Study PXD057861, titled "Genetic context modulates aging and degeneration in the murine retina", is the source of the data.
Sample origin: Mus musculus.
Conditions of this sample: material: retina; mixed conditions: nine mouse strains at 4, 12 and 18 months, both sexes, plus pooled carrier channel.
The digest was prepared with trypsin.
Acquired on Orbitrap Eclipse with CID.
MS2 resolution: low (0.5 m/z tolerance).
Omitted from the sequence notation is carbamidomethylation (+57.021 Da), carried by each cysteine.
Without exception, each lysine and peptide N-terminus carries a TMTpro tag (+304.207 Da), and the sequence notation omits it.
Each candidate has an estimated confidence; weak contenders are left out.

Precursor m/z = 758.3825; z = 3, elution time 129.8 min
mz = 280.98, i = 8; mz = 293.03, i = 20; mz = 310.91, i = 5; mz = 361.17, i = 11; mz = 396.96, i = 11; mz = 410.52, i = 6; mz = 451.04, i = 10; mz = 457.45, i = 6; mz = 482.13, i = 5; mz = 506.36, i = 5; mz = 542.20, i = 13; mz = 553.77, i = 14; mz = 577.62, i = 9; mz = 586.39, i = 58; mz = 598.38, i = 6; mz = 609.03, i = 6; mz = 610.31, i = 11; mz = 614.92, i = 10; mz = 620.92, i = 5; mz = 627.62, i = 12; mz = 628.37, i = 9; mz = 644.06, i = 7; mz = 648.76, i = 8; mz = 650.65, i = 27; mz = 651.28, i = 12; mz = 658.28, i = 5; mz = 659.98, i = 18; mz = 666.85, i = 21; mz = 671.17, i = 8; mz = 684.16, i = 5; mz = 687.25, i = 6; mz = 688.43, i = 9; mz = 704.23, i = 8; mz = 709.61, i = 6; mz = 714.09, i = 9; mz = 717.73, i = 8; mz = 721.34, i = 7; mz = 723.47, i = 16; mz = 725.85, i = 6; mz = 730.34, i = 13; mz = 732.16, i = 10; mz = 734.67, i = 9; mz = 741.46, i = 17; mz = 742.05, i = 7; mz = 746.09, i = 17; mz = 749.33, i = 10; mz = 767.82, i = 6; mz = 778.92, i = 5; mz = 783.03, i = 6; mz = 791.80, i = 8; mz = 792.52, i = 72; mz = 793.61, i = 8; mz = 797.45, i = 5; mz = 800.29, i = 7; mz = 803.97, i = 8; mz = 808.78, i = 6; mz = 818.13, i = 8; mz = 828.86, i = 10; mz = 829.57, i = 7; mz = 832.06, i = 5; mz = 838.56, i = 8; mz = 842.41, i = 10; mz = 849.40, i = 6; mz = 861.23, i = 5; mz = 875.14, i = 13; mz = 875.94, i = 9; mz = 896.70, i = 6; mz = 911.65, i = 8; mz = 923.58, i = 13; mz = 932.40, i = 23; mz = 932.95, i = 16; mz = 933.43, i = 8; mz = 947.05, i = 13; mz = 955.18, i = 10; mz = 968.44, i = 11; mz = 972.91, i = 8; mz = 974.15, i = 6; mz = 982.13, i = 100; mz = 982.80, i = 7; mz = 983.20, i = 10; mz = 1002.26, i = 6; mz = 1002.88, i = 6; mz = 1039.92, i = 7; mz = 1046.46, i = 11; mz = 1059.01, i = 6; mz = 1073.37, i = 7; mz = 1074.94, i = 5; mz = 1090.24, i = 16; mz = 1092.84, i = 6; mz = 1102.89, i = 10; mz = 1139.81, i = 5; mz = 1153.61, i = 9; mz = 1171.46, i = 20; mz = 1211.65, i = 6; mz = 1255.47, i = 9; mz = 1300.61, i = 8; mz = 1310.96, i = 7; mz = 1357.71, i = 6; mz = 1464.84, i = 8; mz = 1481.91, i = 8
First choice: VGEMAPPNAYTVTDLVEY, 90%
Chemical formula: C96[13C]7H158N20[15N]2O33S; Theoretical neutral mass: 2272.1258 Da; Mass error: -0.1 ppm; Intensity explained: 32%; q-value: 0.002; From protein: Dolichyl-diphosphooligosaccharide--protein glycosyltransferase 48 kDa subunit (Ddost, O54734); Termini: one end was not made by the enzyme; Stretches of unproven order: V1-A5, P6-A9, Y10-T11, V12-L15
Assignments: y7 = 838.56, y13 = 1481.91, b5 = 792.52, b9 = 1171.46, b9^2 = 586.39, b15^2 = 932.40, b16^2 = 982.13, b17^2 = 1046.46, y2-18 = 293.03, b7-18 = 968.44, b9-18 = 1153.61, b15-18^2 = 923.58, b5 iso1 = 793.61